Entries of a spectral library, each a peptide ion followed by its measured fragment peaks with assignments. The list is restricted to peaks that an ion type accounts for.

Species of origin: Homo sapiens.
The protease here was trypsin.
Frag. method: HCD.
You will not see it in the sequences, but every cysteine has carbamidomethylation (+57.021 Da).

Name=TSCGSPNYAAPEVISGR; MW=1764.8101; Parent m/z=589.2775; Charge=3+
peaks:
161.092  39 <a2>,
169.098  35 <int AP>,
175.119  47 <y1>,
183.113  97 <int IS-18>,
185.091  37 <int SP>,
199.107  126 <int PE-28>,
201.123  169 <int IS>,
212.103  133 <int PN>,
227.102  236 <int PE>,
229.118  114 <int EV>,
319.171  123 <y3>,
326.170  105 <int PEV>,
375.167  40 <int PNY>,
379.212  385 <y7(2+)>,
432.255  163 <y4>,
531.325  302 <y5>,
660.365  178 <y6>,
686.259  44 <b7-18>,
704.260  356 <b7>,
757.419  999 <y7>,
828.455  247 <y8>,
867.318  63 <b8>,
899.492  56 <y9>,
1009.407  46 <b10>
//
Match probability: 99%

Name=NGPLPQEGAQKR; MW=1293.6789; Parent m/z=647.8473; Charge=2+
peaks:
155.081  27 <int GP>,
172.072  11 <b2>,
175.119  45 <y1>,
183.149  82 <int PL-28>,
211.144  30 <int PL>,
226.118  37 <int PQ>,
251.113  13 <b3-18>,
252.098  107 <b3-17>,
269.124  348 <b3>,
303.213  11 <y2>,
354.213  155 <a4>,
355.160  30 <int PQE>,
364.198  12 <b4-18>,
365.181  28 <b4-17>,
382.211  55 <b4>,
431.272  10 <y3>,
448.733  12 <y8-17(2+)>,
457.246  395 <y8(2+)>,
502.312  10 <y4>,
513.792  12 <y9(2+)>,
559.330  107 <y5>,
562.316  152 <y10(2+)>,
590.823  108 <y11(2+)>,
639.333  187 <p-17(2+)>,
688.373  74 <y6>,
816.420  49 <y7>,
896.468  27 <y8-17>,
913.484  999 <y8>,
1026.565  45 <y9>,
1123.619  32 <y10>
//
Match probability: 99%

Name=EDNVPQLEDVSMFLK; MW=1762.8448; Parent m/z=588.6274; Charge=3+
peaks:
120.082  229 <Imm-F>,
129.103  98 <y1-18>,
147.114  160 <y1>,
187.110  148 <int VS>,
219.082  90 <int SM>,
226.120  831 <int PQ>,
227.067  137 <b2-18>,
243.136  99 <int LE>,
260.198  226 <y2>,
341.113  594 <b3-18>,
359.123  619 <b3>,
407.269  404 <y3>,
430.195  472 <a4>,
440.181  179 <b4-18>,
458.190  666 <b4>,
583.280  131 <int PQLED>,
625.345  999 <y5>,
683.300  192 <b6>,
724.410  530 <y6>,
839.444  892 <y7>,
968.475  823 <y8>,
1081.583  185 <y9>
//
Match probability: 99%